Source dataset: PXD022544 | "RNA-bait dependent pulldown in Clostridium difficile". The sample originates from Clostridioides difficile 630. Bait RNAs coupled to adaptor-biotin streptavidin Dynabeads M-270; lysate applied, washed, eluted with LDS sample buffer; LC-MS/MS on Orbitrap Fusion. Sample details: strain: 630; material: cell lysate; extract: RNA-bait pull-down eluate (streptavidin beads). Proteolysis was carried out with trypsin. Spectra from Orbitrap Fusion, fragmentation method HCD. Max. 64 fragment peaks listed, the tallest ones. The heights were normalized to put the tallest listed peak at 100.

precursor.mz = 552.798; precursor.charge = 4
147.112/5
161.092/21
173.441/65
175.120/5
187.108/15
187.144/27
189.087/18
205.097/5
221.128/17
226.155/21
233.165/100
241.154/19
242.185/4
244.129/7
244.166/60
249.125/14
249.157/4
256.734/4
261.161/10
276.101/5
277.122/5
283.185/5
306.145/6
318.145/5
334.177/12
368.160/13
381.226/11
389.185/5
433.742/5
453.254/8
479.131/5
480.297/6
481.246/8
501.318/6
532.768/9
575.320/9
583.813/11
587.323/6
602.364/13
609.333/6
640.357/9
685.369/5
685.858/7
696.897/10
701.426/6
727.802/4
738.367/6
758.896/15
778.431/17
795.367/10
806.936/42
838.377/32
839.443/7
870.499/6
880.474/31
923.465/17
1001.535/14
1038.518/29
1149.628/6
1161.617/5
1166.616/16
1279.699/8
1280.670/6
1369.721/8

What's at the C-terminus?
Lysine (K).

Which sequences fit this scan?
- FISTFGYIIKGDKEEVHPK | 99%

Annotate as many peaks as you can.
y1: 147.112
y2: 244.166
y3: 381.226
y4: 480.297
y5: 609.333
y6: 738.367
y7^2+: 433.742
y9: 1038.518
y10: 1166.616
y10^2+: 583.813
y11: 1279.699
y11^2+: 640.357
y12^2+: 696.897
y13^2+: 778.431
y14^2+: 806.936
y15^2+: 880.474
y15^3+: 587.323
b2: 261.161
y2-18: 226.155
a2: 233.165
int ST-28: 161.092
int ST: 189.087
int FG: 205.097
int TF-28: 221.128
int IK: 242.185
int DK: 244.129
int TF: 249.125
int TFG: 306.145
int GYI: 334.177
int FGY: 368.160
int FGYI: 481.246

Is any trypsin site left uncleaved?
It contains 2, located after K10 and K13.

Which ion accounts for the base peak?
Peak at m/z 233.165, assigned a2: the first 2 residues (FI), charge 1+, minus CO.

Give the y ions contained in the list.
y1, y2, y3, y4, y5, y6, y7, y9, y10, y11, y12, y13, y14 and y15.